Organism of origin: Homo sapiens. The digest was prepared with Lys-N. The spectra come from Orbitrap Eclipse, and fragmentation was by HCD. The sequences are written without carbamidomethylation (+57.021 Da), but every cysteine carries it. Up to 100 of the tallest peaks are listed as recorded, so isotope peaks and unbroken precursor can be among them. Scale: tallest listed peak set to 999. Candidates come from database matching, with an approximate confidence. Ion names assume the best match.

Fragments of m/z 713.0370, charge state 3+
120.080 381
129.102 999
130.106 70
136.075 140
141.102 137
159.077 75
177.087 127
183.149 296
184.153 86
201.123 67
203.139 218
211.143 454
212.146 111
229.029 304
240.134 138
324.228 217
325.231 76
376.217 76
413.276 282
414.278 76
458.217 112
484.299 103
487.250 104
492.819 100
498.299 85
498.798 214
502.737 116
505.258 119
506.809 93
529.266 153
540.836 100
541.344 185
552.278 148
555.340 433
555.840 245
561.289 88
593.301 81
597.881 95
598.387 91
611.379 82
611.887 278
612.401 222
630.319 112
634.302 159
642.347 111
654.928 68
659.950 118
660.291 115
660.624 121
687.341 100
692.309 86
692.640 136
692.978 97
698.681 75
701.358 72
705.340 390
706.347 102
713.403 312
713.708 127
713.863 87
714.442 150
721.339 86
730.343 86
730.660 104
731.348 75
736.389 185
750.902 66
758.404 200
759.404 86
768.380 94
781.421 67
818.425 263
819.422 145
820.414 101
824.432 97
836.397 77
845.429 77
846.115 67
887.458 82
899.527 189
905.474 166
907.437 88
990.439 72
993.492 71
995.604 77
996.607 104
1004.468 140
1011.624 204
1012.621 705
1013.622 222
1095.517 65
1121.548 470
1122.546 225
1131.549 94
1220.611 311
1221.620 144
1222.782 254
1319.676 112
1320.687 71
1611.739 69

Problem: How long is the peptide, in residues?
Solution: The peptide has 21 residues.

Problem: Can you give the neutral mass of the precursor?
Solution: First m/z − 1.00728, then × 3: 2136.089 Da.

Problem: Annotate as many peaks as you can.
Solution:
mz,ion
120.080,immonium F
159.077,y2-H2O
177.087,y2
240.134,b2-H2O
376.217,y4
487.250,y5-H2O
505.258,y5
552.278,b11-H2O^2
634.302,y6
705.340,y7
706.347,y7+i
758.404,b8
759.404,b8+i
818.425,y8
819.422,y8+i
887.458,b9-H2O
905.474,b9
1121.548,b11
1122.546,b11+i
1220.611,b12
1221.620,b12+i
1319.676,b13
1320.687,b13+i

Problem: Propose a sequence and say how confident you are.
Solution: KETLGTGAFSEVVLAEEKATG (prob. 99%)